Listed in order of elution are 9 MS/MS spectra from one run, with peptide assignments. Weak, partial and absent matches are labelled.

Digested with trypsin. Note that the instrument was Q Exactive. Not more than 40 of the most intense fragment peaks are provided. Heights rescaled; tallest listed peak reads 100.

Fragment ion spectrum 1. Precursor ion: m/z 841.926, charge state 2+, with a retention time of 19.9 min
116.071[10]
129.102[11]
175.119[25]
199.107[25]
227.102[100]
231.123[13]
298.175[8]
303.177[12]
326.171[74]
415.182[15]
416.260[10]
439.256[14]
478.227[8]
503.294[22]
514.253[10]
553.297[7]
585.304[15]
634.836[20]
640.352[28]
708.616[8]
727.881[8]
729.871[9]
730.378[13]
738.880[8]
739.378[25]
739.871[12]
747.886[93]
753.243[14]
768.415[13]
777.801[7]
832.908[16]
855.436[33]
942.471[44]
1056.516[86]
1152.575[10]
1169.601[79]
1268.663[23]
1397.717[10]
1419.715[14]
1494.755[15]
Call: STPEVLNSSQHSLQR
Conf.: almost certain
Modified residues: none | Chemical formula: C69H115N23O26 | Theoretical neutral mass: 1681.8384 Da | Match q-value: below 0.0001
Identified fragments: 175.119 [y1]; 303.177 [y2]; 416.260 [y3]; 503.294 [y4]; 640.352 [y5]; 768.415 [y6]; 855.436 [y7]; 942.471 [y8]; 1056.516 [y9]; 1169.601 [y10]; 585.304 [y10++]; 1268.663 [y11]; 634.836 [y11++]; 1397.717 [y12]; 1494.755 [y13]; 747.886 [y13++]; 415.182 [b4]; 514.253 [b5]; 1152.575 [y10-NH3]; 738.880 [y13-H2O++]; 739.378 [y13-NH3++]; 199.107 [int(TP)]; 227.102 [int(PE)]; 326.171 [int(PEV)]; 439.256 [int(PEVL)]; 553.297 [int(PEVLN)]

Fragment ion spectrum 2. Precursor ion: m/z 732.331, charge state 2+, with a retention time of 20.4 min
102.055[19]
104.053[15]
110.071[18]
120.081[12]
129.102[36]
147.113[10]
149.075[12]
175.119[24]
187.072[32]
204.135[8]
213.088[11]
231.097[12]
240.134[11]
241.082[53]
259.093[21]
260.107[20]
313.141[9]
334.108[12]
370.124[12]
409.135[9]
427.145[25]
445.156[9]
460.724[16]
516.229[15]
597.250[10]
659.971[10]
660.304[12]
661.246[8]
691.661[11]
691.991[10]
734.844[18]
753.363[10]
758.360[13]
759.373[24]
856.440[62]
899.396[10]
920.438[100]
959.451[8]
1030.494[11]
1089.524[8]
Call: EEEGVPSAEEM[Oxidation]IK
Conf.: highly likely
Modified residues: oxidation on M11 | Chemical formula: C60H98N14O26S | Theoretical neutral mass: 1462.6497 Da | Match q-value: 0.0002
Identified fragments: 147.113 [y1]; 920.438 [y8]; 460.724 [y8++]; 259.093 [b2]; 445.156 [b4]; 129.102 [y1-H2O]; 856.440 [y8-CH4SO]; 241.082 [b2-H2O]; 370.124 [b3-H2O]; 427.145 [b4-H2O]; 102.055 [a1]; 231.097 [a2]; 661.246 [int(PSAEEM[Oxidation])]; 104.053 [M immonium]

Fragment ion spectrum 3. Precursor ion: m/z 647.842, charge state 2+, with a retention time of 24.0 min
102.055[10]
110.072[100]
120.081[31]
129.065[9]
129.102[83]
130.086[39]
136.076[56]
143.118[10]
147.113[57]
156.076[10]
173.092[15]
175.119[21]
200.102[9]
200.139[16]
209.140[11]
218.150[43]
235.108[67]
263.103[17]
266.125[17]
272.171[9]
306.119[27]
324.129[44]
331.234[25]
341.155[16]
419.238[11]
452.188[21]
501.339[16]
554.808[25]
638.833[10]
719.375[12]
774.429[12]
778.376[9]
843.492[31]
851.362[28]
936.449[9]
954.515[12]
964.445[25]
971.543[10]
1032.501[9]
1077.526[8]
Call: ADHQGGLDGILAK
Conf.: almost certain
Modified residues: none | Chemical formula: C55H91N17O19 | Theoretical neutral mass: 1293.6677 Da | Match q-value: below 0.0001
Identified fragments: 147.113 [y1]; 218.150 [y2]; 331.234 [y3]; 501.339 [y5]; 843.492 [y9]; 971.543 [y10]; 554.808 [y11++]; 324.129 [b3]; 452.188 [b4]; 851.362 [b9]; 964.445 [b10]; 1077.526 [b11]; 129.102 [y1-H2O]; 130.086 [y1-NH3]; 200.139 [y2-H2O]; 954.515 [y10-NH3]; 306.119 [b3-H2O]; 936.449 [a10]; 638.833 [precursor-H2O++]; 266.125 [int(HQ)]; 110.072 [H immonium]

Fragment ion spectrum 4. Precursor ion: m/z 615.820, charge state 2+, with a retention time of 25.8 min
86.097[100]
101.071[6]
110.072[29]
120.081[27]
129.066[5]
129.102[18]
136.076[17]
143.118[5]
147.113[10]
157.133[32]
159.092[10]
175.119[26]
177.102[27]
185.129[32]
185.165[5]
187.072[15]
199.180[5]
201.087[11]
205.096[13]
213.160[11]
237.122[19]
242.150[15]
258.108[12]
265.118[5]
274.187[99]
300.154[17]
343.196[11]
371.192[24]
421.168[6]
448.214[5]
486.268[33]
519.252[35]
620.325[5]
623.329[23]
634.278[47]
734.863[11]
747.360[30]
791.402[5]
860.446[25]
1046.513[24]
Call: LAGELIDASEGR
Conf.: almost certain
Modified residues: none | Chemical formula: C51H87N15O20 | Theoretical neutral mass: 1229.6252 Da | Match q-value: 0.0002
Identified fragments: 175.119 [y1]; 448.214 [y4]; 519.252 [y5]; 634.278 [y6]; 747.360 [y7]; 860.446 [y8]; 1046.513 [y10]; 185.129 [b2]; 242.150 [b3]; 371.192 [b4]; 157.133 [a2]; 343.196 [a4]; 101.071 [int(AG-CO)]; 129.066 [int(AG)]; 187.072 [int(GE)]; 258.108 [int(AGE)]; 300.154 [int(GEL)]; 86.097 [L/I immonium]

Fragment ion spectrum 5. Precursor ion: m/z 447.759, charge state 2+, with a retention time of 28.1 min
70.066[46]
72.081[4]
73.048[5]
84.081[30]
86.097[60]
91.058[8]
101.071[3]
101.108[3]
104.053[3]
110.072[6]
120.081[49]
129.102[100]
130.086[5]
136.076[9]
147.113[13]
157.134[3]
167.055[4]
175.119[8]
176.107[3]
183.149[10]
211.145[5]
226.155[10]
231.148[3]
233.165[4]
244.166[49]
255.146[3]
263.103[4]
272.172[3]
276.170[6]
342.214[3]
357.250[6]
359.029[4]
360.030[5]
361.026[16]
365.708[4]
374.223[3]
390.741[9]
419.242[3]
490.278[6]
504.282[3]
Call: FKFDIPK
Conf.: almost certain
Modified residues: none | Chemical formula: C45H67N9O10 | Theoretical neutral mass: 893.5011 Da | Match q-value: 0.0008
Identified fragments: 147.113 [y1]; 244.166 [y2]; 357.250 [y3]; 374.223 [y6++]; 276.170 [b2]; 129.102 [y1-H2O]; 130.086 [y1-NH3]; 226.155 [y2-H2O]; 365.708 [y6-NH3++]; 183.149 [int(IP-CO)]; 211.145 [int(IP)]; 263.103 [int(FD)]; 504.282 [int(KFDI)]; 70.066 [P immonium]; 84.081 [K-NH3 immonium]; 86.097 [L/I immonium]; 101.108 [K immonium]; 120.081 [F immonium]

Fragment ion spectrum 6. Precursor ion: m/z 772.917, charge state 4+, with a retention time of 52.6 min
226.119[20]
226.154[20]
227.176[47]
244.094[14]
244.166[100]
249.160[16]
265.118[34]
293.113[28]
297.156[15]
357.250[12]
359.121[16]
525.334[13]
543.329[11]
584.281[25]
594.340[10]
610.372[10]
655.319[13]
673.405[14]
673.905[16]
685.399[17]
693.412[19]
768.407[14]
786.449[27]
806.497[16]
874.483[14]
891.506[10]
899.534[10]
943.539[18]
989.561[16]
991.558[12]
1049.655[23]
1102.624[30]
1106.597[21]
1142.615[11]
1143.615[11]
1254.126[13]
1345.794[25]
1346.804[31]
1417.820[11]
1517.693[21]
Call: IIYEDDQVLAFHDIAPQAPVHFLVIPK
Conf.: about even
Identified fragments: 244.166 [y2]; 357.250 [y3]; 1049.655 [y9]; 525.334 [y9++]; 1345.794 [y12]; 673.405 [y12++]; 891.506 [y16++]; 227.176 [b2]; 226.154 [y2-H2O]; 991.558 [y18-H2O++]; 768.407 [precursor-H2O++++]; 297.156 [int(APQ)]; 359.121 [int(DDQ)]; 594.340 [int(PVHFL)]; 693.412 [int(PVHFLV)]; 673.905 [y12++ M+1]; 1346.804 [y12 M+1]

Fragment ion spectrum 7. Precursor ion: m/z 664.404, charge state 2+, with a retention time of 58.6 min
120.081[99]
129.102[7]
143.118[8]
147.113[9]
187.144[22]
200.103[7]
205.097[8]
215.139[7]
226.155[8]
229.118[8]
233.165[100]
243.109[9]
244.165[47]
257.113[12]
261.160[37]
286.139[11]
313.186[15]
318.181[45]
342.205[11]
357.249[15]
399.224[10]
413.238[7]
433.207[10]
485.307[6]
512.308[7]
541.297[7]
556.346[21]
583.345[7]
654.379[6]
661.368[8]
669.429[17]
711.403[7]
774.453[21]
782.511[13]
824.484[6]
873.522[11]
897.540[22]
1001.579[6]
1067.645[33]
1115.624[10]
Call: LVVAKGLTDAVNK
Conf.: highly likely
Modified residues: none | Chemical formula: C59H106N16O18 | Theoretical neutral mass: 1326.7871 Da | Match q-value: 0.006
Identified fragments: 147.113 [y1]; 261.160 [y2]; 782.511 [b8]; 897.540 [b9]; 1067.645 [b11]; 129.102 [y1-H2O]
Likely interfering peptide: TLNQVIELLMR, 2+, precursor 665.38. Ions: 215.139 [b2]; 661.368 [y5]; 774.453 [y6]; 873.522 [y7]; 1001.579 [y8]; 1115.624 [y9]

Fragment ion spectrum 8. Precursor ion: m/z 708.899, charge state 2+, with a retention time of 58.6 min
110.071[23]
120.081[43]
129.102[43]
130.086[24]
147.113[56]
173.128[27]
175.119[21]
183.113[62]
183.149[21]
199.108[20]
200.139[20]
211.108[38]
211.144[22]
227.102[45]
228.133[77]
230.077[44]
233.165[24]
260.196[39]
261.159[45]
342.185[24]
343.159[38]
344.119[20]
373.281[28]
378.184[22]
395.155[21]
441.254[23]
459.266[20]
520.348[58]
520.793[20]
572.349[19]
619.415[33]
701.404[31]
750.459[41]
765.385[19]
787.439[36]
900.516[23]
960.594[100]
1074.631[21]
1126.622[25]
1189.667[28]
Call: LNDNPLMVFLLK
Conf.: almost certain
Modified residues: none | Chemical formula: C66H109N15O17S | Theoretical neutral mass: 1415.7847 Da | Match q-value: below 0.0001
Identified fragments: 147.113 [y1]; 260.196 [y2]; 373.281 [y3]; 520.348 [y4]; 619.415 [y5]; 750.459 [y6]; 960.594 [y8]; 1074.631 [y9]; 1189.667 [y10]; 228.133 [b2]; 343.159 [b3]; 129.102 [y1-H2O]; 130.086 [y1-NH3]; 211.108 [b2-NH3]; 200.139 [a2]; 183.149 [int(PL-CO)]; 211.144 [int(PL)]; 230.077 [int(ND)]; 233.165 [int(FL-CO)]; 261.159 [int(FL)]; 342.185 [int(PLM)]; 344.119 [int(NDN)]; 378.184 [int(MVF)]; 441.254 [int(PLMV)]; 701.404 [int(PLMVFL)]; 120.081 [F immonium]

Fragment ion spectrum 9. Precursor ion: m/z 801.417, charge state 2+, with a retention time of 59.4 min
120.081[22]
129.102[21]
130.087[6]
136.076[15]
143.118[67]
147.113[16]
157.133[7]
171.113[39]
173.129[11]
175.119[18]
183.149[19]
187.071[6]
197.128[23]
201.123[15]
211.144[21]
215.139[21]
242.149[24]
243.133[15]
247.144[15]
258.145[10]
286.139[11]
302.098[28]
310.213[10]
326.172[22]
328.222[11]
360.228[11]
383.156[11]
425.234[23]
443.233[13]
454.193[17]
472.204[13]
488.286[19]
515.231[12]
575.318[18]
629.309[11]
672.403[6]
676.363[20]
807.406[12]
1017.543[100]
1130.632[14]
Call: GLADDLPLMTWLEK
Conf.: almost certain
Modified residues: none | Chemical formula: C73H116N16O22S | Theoretical neutral mass: 1600.8171 Da | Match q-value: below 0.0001
Identified fragments: 147.113 [y1]; 575.318 [y4]; 676.363 [y5]; 807.406 [y6]; 1017.543 [y8]; 1130.632 [y9]; 171.113 [b2]; 242.149 [b3]; 472.204 [b5]; 129.102 [y1-H2O]; 130.087 [y1-NH3]; 258.145 [y2-H2O]; 454.193 [b5-H2O]; 143.118 [a2]; 183.149 [int(LP-CO)]; 187.071 [int(AD)]; 211.144 [int(LP)]; 215.139 [int(LE-CO)]; 243.133 [int(LE)]; 302.098 [int(ADD)]; 326.172 [int(DLP)]; 443.233 [int(PLMT)]; 629.309 [int(PLMTW)]